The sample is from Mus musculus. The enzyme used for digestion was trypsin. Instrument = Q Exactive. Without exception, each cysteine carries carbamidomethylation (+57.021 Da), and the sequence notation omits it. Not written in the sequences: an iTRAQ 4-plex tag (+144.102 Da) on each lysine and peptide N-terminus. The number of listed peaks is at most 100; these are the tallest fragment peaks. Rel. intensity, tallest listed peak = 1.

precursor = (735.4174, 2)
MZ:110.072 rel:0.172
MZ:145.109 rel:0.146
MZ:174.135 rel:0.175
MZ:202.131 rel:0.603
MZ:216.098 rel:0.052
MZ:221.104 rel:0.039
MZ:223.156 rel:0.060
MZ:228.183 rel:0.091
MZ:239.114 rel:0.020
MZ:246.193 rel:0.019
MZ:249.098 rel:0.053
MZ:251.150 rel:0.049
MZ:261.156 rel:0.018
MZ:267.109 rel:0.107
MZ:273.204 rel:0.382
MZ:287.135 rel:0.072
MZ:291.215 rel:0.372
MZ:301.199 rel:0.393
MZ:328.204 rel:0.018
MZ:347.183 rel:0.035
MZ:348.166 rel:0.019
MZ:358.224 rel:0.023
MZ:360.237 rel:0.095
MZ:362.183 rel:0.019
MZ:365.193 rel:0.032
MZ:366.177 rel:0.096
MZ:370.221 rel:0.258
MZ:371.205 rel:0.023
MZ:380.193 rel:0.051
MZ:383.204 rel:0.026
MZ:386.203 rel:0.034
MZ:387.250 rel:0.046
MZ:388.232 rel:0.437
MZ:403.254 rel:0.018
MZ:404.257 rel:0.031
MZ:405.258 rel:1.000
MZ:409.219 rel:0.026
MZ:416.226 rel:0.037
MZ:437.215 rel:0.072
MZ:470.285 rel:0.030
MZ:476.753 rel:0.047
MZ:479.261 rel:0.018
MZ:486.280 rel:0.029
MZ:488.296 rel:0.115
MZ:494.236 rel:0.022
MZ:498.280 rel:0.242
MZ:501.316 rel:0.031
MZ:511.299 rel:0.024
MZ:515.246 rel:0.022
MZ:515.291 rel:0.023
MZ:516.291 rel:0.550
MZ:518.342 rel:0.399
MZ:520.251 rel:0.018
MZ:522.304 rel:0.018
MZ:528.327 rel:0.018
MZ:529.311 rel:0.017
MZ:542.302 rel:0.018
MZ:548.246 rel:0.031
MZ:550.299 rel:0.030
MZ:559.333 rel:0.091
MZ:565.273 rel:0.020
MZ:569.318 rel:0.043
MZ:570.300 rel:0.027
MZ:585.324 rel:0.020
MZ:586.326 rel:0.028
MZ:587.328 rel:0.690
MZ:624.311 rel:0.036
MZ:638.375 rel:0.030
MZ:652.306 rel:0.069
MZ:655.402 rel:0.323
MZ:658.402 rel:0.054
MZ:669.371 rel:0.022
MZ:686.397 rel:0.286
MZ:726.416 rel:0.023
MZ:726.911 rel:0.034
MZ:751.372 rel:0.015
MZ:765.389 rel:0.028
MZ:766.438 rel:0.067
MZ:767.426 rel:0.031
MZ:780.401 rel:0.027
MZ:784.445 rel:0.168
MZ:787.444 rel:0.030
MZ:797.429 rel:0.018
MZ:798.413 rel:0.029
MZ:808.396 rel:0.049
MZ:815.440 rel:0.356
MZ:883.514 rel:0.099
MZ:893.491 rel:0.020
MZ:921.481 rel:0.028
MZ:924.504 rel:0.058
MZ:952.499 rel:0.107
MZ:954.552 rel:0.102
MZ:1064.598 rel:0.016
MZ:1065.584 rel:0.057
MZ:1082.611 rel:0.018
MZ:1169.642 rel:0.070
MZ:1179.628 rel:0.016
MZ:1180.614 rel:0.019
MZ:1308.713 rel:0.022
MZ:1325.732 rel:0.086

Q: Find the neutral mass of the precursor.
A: Subtract 1.00728 from the m/z and multiply the result by 2: 1468.820 Da.

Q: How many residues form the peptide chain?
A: A total of 11 residues.

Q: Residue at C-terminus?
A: The residue is lysine (K).

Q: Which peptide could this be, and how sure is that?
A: GVSQAVEHINK - 99%

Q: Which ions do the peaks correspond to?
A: y1 at 291.215; y2 at 405.258; y3 at 518.342; y4 at 655.402; y5 at 784.445; y6 at 883.514; y7 at 954.552; y8 at 1082.611; y9 at 1169.642; y9++ at 585.324; b1 at 202.131; b2 at 301.199; b3 at 388.232; b4 at 516.291; b5 at 587.328; b6 at 686.397; b7 at 815.440; b8 at 952.499; b8++ at 476.753; b9 at 1065.584; b10 at 1179.628; y2-H2O at 387.250; y3-NH3 at 501.316; y4-NH3 at 638.375; y5-H2O at 766.438; y5-NH3 at 767.426; y8-H2O at 1064.598; b3-H2O at 370.221; b4-H2O at 498.280; b5-H2O at 569.318; b5-NH3 at 570.300; b6-NH3 at 669.371; b7-H2O at 797.429; b7-NH3 at 798.413; a1 at 174.135; a2 at 273.204; a3 at 360.237; a4 at 488.296; a5 at 559.333; a6 at 658.402; a7 at 787.444; a8 at 924.504; parent-H2O++ at 726.416; parent-NH3++ at 726.911; SQ internal at 216.098; HI-CO internal at 223.156; EH-CO internal at 239.114; EH-H2O internal at 249.098; HI internal at 251.150; EH internal at 267.109; SQA internal at 287.135; VEH-H2O internal at 348.166; EHI-H2O internal at 362.183; HIN internal at 365.193; VEH internal at 366.177; EHI internal at 380.193; VSQA internal at 386.203; AVEH internal at 437.215; VEHI internal at 479.261; EHIN internal at 494.236; imm(H) at 110.072; intact tag at 145.109

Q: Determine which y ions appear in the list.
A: y1, y2, y3, y4, y5, y6, y7, y8 and y9.

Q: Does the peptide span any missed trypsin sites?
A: No site was missed.